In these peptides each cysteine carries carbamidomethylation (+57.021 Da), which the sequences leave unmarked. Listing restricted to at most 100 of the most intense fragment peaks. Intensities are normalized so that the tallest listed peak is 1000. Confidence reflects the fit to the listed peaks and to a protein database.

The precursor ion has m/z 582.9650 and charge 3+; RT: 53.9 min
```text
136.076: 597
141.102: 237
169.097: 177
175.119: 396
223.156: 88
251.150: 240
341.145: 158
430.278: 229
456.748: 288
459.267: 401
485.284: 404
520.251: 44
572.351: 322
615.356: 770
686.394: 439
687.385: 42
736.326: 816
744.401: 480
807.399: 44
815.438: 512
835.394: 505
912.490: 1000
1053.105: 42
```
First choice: HIGPDTDVPAGDLGVGGR(me)
Confidence: probable, 85%
Lower-ranked matches: -
Modified residues: methylation on R18 | Theoretical neutral mass: 1745.8697 Da | Observed mass: 1745.873 Da | Order not fixed by the main ion series: H1-I2, G3-D5, T6-D7, G11-D12, G14-R18
Peak labels: y5+ 459.267; y6+ 572.351; y8+ 744.401; y9+ 815.438; y10+ 912.490; y10++ 456.748; b2+ 251.150; b5+ 520.251; b7+ 736.326; b8+ 835.394; a2+ 223.156; a8+ 807.399; int. PA-CO 141.102; int. PA 169.097; int. PAGD 341.145

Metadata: Digestion: trypsin. Recorded on Q Exactive.